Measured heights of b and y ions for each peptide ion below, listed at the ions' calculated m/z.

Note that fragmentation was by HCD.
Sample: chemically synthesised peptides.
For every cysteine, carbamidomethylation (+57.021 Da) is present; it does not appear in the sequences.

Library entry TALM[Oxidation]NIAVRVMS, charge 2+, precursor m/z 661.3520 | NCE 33
106.050;76 = y1
173.092;435 = b2
237.090;49 = y2
286.176;215 = b3
433.212;118 = b4
492.260;315 = y4
493.776;157 = b9(2+)
543.310;190 = b10(2+)
547.254;87 = b5
591.328;189 = y5
660.339;56 = b6
662.365;999 = y6
775.449;255 = y7
889.492;558 = y8
1036.528;209 = y9
1085.614;77 = b10
1149.612;60 = y10

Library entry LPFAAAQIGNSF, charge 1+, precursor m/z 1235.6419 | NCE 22
358.213;8 = b3
424.183;7 = y4
429.250;19 = b4
500.287;63 = b5
537.267;54 = y5
571.324;153 = b6
665.325;174 = y6
699.382;686 = b7
736.362;137 = y7
807.400;75 = y8
812.466;999 = b8
869.488;210 = b9
878.437;79 = y9
983.531;263 = b10
1025.505;67 = y10
1070.563;368 = b11
1122.558;56 = y11

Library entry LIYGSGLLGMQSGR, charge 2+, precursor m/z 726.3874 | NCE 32
175.119;54 = y1
227.175;319 = b2
232.140;45 = y2
319.172;92 = y3
390.239;23 = b3
447.231;81 = y4
578.271;102 = y5
591.314;65 = b6
613.303;39 = y12(2+)
635.293;823 = y6
704.398;33 = b7
748.377;670 = y7
861.461;138 = y8
918.483;350 = y9
1005.515;239 = y10
1062.536;718 = y11
1225.599;999 = y12
1338.683;36 = y13

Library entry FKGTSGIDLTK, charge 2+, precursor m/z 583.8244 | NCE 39
147.113;690 = y1
248.160;999 = y2
276.171;342 = b2
295.181;7 = y5(2+)
333.192;121 = b3
361.245;663 = y3
403.706;14 = b8(2+)
434.240;24 = b4
460.248;10 = b9(2+)
476.271;649 = y4
510.290;201 = y10(2+)
521.272;16 = b5
578.293;39 = b6
589.356;77 = y5
646.377;181 = y6
691.377;30 = b7
733.409;221 = y7
806.404;97 = b8
834.457;114 = y8
891.478;703 = y9
919.488;7 = b9
1019.573;30 = y10

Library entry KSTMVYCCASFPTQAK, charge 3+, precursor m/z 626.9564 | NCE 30
147.113;126 = y1
216.134;22 = b2
218.150;44 = y2
272.658;161 = y5(2+)
346.192;100 = y6(2+)
355.681;82 = b6(2+)
435.696;62 = b7(2+)
447.256;90 = y4
448.222;68 = b4
544.309;999 = y5
547.291;391 = b5
585.258;56 = y10(2+)
691.377;323 = y6
710.354;298 = b6
778.409;607 = y7
849.446;229 = y8
870.385;148 = b7
1009.477;141 = y9
1030.416;56 = b8
1101.453;48 = b9
1188.485;55 = b10

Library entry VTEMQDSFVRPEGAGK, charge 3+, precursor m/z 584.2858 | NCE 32
138.089;61 = y3(2+)
147.113;314 = y1
201.123;479 = b2
204.134;218 = y2
275.171;66 = y3
330.166;92 = b3
332.193;131 = y4
480.767;63 = y9(2+)
524.283;304 = y10(2+)
558.288;216 = y6
581.796;356 = y11(2+)
645.826;581 = y12(2+)
711.346;999 = y13(2+)
714.389;220 = y7
775.867;805 = y14(2+)
813.458;133 = y8
826.391;612 = y15(2+)
938.392;80 = b8
960.526;112 = y9
1047.558;146 = y10
1162.585;170 = y11
1290.644;99 = y12

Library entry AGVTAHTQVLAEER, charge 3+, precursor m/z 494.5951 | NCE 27
129.066;120 = b2
175.119;56 = y1
228.134;93 = b3
252.624;22 = y4(2+)
304.162;180 = y2
309.166;56 = y5(2+)
319.666;21 = b7(2+)
329.182;40 = b4
358.701;6 = y6(2+)
383.696;68 = b8(2+)
400.219;4 = b5
433.204;140 = y3
473.254;8 = y8(2+)
489.772;11 = b10(2+)
504.241;585 = y4
525.291;3 = b11(2+)
537.278;26 = b6
541.783;311 = y9(2+)
577.302;185 = y10(2+)
617.325;428 = y5
627.826;999 = y11(2+)
638.326;85 = b7
677.360;359 = y12(2+)
705.870;664 = y13(2+)
716.394;134 = y6
766.384;145 = b8
844.452;76 = y7
865.453;149 = b9
945.500;130 = y8
978.537;12 = b10
1082.559;24 = y9
1153.596;8 = y10
1254.644;2 = y11

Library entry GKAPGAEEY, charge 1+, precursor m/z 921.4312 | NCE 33
182.081;28 = y1
186.124;21 = b2
257.161;25 = b3
311.124;20 = y2
354.214;14 = b4
411.235;26 = b5
440.166;12 = y3
482.272;57 = b6
511.203;10 = y4
568.225;6 = y5
611.315;58 = b7
665.278;999 = y6
736.315;203 = y7
740.357;61 = b8
864.410;9 = y8

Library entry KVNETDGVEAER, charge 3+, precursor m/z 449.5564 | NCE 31
175.119;400 = y1
228.171;29 = b2
304.162;109 = y2
342.214;32 = b3
344.169;39 = b6(2+)
375.199;420 = y3
471.256;40 = b4
504.241;999 = y4
572.304;54 = b5
603.310;52 = y5
660.331;117 = y6
687.331;75 = b6
744.352;304 = b7
775.358;45 = y7
843.421;42 = b8